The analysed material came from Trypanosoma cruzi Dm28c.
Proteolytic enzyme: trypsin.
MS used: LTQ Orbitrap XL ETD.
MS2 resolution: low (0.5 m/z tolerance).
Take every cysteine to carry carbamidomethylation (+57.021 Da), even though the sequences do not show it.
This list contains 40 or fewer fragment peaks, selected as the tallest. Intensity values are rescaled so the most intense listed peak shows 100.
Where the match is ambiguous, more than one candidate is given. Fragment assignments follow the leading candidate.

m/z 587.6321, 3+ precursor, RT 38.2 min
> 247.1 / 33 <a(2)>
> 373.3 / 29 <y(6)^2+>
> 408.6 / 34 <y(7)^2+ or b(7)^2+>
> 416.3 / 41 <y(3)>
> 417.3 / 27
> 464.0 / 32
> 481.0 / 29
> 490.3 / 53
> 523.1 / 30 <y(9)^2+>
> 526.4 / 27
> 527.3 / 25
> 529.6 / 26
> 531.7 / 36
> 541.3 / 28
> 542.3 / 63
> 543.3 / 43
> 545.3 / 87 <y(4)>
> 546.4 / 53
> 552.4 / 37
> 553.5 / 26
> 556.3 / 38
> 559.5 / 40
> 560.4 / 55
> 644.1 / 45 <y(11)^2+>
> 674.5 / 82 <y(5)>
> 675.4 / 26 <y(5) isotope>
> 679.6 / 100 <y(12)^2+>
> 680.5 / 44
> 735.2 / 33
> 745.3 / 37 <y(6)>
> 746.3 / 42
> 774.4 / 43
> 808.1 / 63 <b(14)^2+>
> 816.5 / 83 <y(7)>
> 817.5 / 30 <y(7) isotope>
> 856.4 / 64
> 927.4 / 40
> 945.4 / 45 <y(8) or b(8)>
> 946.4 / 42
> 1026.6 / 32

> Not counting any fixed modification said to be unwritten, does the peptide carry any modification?
Yes, as follows: cyclisation to pyroglutamate on the N-terminus.

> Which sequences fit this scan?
{"(pyro)-QYEANKVEAAEELRK": "99%"}

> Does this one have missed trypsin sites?
2, on the C-terminal side of K6 and R14.